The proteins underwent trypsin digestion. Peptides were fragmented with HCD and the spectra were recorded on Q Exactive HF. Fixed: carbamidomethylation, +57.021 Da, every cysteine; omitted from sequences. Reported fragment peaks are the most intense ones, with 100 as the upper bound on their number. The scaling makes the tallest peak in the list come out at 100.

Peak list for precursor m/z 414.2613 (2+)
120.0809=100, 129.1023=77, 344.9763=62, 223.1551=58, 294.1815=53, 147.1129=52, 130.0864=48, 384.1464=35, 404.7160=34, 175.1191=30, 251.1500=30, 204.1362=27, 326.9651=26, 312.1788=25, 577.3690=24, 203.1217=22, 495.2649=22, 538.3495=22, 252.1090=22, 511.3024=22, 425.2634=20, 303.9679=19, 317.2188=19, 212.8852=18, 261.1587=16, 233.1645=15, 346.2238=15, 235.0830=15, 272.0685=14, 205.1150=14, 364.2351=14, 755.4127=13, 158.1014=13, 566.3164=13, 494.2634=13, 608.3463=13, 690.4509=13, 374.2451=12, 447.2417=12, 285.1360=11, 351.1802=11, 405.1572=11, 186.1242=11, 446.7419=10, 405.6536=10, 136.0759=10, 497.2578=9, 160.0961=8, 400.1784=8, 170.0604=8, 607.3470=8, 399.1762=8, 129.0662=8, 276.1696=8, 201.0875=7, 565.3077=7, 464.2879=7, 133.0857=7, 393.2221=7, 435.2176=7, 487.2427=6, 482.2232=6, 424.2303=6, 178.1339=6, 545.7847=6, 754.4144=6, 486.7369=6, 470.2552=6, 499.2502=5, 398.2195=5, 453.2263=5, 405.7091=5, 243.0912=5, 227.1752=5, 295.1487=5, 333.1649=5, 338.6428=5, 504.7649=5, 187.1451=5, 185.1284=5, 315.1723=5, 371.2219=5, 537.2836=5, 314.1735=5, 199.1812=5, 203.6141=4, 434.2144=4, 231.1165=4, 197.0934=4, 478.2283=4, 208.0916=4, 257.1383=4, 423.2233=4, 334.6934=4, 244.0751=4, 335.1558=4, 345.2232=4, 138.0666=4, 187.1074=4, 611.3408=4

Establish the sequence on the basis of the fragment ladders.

Precursor: m/z 414.2613; charge: 2+; neutral mass: 826.508 Da.

From a start of water plus a proton (19.018), the y ions read from the C-terminal end:
y1 147.1129: +128.0951 = K
y2 294.1815: +147.0686 = F
y4 464.2879: +170.1064 = possibly A + V, or G + L/I (order not shown)
y5 577.3690: +113.0811 = L/I
y6 690.4509: +113.0819 = L/I
The last y ion falls 137.06 short of MH+, which corresponds to H

Take a proton (1.007) as the start and read the b series from the N-terminus:
b2 251.1500: +250.1427 = possibly H + L/I (order not shown)
b3 364.2351: +113.0851 = L/I

Reading, N- to C-terminus: HLL{170.1064}FK (unresolved stretches are given as masses). Mass does not tell L from I, so L stands for either.

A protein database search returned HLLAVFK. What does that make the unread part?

Gap 170.1064 -> AV (170.106)
Its calculated mass is 826.507 Da, and the precursor gives 826.508.

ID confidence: good, 95%
Annotated peaks:
120.0809	imm(F)
129.1023	y1-H2O
130.0864	y1-NH3
147.1129	y1
223.1551	a2
251.1500	b2
276.1696	y2-H2O
294.1815	y2
346.2238	b3-H2O
364.2351	b3
464.2879	y4
577.3690	y5
690.4509	y6